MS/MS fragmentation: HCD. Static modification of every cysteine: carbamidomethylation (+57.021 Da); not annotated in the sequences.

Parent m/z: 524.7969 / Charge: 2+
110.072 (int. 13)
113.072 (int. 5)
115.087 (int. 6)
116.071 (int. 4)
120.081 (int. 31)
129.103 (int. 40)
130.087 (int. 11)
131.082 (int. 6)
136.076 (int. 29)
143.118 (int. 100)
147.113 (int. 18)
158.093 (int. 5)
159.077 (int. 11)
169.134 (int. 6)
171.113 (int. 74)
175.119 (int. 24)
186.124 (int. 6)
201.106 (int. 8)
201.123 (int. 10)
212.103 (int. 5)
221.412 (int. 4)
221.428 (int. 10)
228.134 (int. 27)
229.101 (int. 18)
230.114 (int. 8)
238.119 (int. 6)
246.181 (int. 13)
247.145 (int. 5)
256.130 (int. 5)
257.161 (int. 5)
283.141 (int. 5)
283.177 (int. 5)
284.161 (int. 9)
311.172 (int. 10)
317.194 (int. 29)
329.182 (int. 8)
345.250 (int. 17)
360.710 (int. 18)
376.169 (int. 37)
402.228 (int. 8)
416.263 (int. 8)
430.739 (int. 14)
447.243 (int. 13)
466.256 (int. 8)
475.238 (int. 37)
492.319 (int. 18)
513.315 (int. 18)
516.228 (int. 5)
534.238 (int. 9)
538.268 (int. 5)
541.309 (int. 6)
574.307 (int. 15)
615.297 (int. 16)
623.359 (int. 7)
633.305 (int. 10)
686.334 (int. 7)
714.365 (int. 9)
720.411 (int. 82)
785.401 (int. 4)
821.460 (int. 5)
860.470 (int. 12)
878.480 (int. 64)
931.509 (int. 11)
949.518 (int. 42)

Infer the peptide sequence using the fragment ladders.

Precursor m/z 524.7969 at 2+ works out to 1047.579 Da neutral mass.

y ladder as read from the C-terminus, with water plus a proton (19.018) as the base:
y1 147.113: +128.095 = K
y2 246.181: +99.068 = V
y3 345.250: +99.069 = V
y4 492.319: +147.069 = F
y5 623.359: +131.040 = M
y6 720.411: +97.052 = P
y7 821.460: +101.049 = T
y8 878.480: +57.020 = G
y9 949.518: +71.038 = A
From the last y ion up to MH+: 99.07 = V

b fragments, read from the N-terminus, starting with one proton (1.007):
b2 171.113: +170.106 = a gap consistent with A + V, or G + L/I
b3 228.134: +57.021 = G
b4 329.182: +101.048 = T

The matching peptide is VAGTPMFVVK; 1047.579 Da is its calculated mass.

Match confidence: 0.99
Peak annotations: immonium F 120.081, y1-H2O 129.103, y1-NH3 130.087, internal GT-CO 131.082, a2 143.118, y1 147.113, internal GT 159.077, b2 171.113, internal PM-CO 201.106, internal AGT-H2O 212.103, b3 228.134, internal PM 229.101, internal AGT 230.114, internal GTP-H2O 238.119, y2 246.181, internal FV 247.145, internal GTP 256.130, b4-H2O 311.172, b4 329.182, y3 345.250, y6²⁺ 360.710, internal PMF 376.169, y7-H2O²⁺ 402.228, y8-H2O²⁺ 430.739, y9-H2O²⁺ 466.256, internal PMFV 475.238, y4 492.319, internal PMFVV 574.307, y5 623.359, b7-H2O 686.334, y6 720.411, b8-H2O 785.401, y7 821.460, y8-H2O 860.470, y8 878.480, y9-H2O 931.509, y9 949.518
Looks chimeric with: KFFDANYDGKDYDPVAAR (4+), giving y1 175.119, y3 317.194, y4 416.263, y5 513.315, b4 538.268